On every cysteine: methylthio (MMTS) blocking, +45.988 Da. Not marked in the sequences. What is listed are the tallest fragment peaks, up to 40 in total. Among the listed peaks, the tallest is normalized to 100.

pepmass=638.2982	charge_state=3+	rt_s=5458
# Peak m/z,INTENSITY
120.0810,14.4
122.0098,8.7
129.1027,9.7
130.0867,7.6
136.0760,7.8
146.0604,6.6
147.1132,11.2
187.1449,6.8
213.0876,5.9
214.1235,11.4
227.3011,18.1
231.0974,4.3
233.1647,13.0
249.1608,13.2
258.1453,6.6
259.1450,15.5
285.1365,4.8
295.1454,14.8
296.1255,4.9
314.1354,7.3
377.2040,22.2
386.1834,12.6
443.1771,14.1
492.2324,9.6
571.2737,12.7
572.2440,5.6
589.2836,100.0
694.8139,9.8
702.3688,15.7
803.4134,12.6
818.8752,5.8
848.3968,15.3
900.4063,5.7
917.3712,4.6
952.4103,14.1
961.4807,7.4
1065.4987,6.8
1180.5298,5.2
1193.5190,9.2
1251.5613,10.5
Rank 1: unidentified

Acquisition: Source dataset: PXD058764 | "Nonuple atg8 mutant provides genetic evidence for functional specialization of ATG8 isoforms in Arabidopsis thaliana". The sample under study is from Arabidopsis thaliana. The proteins underwent trypsin digestion. Acquisition: HCD on Orbitrap Exploris 480.